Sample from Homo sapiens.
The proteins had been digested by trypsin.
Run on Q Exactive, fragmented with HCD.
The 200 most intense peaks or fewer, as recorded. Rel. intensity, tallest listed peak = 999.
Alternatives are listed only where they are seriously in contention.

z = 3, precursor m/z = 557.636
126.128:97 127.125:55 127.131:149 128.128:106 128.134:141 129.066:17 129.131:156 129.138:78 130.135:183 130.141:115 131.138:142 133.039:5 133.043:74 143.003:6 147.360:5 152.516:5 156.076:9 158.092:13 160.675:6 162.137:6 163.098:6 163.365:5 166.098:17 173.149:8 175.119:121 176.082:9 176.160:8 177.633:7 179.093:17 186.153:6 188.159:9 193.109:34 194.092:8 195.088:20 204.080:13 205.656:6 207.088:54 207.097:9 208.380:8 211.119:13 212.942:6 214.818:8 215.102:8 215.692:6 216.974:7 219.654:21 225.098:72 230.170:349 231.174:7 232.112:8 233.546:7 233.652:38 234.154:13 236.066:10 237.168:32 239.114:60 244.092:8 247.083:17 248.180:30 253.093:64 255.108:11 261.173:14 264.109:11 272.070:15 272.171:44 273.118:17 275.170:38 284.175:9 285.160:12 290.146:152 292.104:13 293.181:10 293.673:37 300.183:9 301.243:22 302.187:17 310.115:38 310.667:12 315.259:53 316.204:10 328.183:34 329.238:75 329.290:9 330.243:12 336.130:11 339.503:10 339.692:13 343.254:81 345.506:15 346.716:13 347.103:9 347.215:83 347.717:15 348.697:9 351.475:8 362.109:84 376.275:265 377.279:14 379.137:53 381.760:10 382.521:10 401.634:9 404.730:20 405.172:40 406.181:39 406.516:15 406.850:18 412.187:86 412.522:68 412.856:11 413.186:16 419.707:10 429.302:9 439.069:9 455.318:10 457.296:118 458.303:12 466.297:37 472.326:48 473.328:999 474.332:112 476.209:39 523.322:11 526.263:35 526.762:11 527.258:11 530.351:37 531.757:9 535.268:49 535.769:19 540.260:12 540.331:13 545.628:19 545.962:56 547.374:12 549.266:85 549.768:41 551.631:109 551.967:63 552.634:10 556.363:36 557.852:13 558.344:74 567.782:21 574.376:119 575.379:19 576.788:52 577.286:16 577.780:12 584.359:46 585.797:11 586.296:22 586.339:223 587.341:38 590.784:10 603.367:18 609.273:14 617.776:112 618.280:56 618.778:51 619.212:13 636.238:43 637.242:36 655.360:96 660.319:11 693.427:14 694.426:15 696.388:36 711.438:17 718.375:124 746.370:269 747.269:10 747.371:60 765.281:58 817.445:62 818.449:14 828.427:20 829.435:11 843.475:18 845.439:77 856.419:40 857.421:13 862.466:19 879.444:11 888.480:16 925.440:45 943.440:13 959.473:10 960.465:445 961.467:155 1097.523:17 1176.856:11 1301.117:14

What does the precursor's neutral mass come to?
Evaluating 3 × (m/z − 1.00728) gives 1669.886 Da.

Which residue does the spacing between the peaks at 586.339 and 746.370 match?
Taking the difference yields 160.031, in agreement with cysteine (C) with carbamidomethylation, residue mass 160.031.

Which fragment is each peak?
473.328	y2
960.465	b6
230.170	tag ion
746.370	b4
376.275	y1
586.339	b3
130.135	reporter ion
129.131	reporter ion
961.467	b6 M+1
127.131	reporter ion
131.138	reporter ion
128.134	reporter ion
718.375	a4
574.376	y3
457.296	b2
130.141	reporter ion
474.332	y2 M+1
551.631	precursor-H2O 3+
128.128	reporter ion
126.128	reporter ion
549.266	b7 2+
347.215	y4-H2O 2+
343.254	b1
129.138	reporter ion
845.439	b5
133.043	immonium C(cam)
225.098	internal-DH-CO
253.093	internal-DH
551.967	precursor-H2O 3+ M+1
817.445	a5
239.114	internal-HT
747.371	b4 M+1
127.125	reporter ion
315.259	a1
549.768	b7 2+ M+1
587.341	b3 M+1
556.363	y3-H2O
237.168	y2 2+
404.730	y5-H2O 2+
575.379	y3 M+1
1097.523	b7
711.438	y4
347.717	y4-H2O 2+ M+1
377.279	y1 M+1
818.449	a5 M+1
693.427	y4-H2O
211.119	internal-HT-CO
943.440	b6-NH3
458.303	b2 M+1
540.260	b7-H2O 2+
590.784	b8-H2O 2+
455.318	y2-H2O
429.302	a2
244.092	internal-NE
215.102	internal-VD
231.174	tag ion M+1

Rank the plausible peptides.
[TMT6plex]-LNEC[Carbamidomethyl]VDHTPK[TMT6plex] (99%)

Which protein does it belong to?
Glutathione S-transferase omega-1 (GSTO1, P78417), residues 189 to 198.